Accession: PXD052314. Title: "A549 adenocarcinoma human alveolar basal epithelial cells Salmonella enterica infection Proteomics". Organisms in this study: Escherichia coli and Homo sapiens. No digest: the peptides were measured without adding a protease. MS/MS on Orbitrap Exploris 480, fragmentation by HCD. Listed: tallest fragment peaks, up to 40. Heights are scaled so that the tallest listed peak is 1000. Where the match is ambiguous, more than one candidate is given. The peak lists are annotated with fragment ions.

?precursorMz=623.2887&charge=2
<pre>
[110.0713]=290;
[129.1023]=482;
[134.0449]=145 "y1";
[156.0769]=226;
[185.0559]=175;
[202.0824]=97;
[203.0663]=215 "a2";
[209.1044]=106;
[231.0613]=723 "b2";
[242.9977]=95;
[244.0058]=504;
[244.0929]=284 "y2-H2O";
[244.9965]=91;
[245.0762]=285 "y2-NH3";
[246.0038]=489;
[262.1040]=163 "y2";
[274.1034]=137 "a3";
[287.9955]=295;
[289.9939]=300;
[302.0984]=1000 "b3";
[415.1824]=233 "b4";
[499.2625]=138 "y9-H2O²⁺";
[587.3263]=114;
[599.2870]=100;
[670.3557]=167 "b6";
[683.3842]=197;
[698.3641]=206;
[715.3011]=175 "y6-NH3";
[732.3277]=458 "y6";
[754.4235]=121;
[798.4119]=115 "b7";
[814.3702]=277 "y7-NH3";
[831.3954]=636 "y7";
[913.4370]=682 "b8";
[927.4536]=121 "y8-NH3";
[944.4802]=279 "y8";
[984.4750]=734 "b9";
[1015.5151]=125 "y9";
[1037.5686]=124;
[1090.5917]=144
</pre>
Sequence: DDALVRQDAQD
Conf.: confident, 99%
Other candidates: none close
Modified residues: none
Calculated monoisotopic mass: 1244.5633 Da
Precursor error: -0.4 ppm
Matched intensity: 63%
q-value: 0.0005
From protein: Annexin A4 (ANXA4, P09525)
Organism: Homo sapiens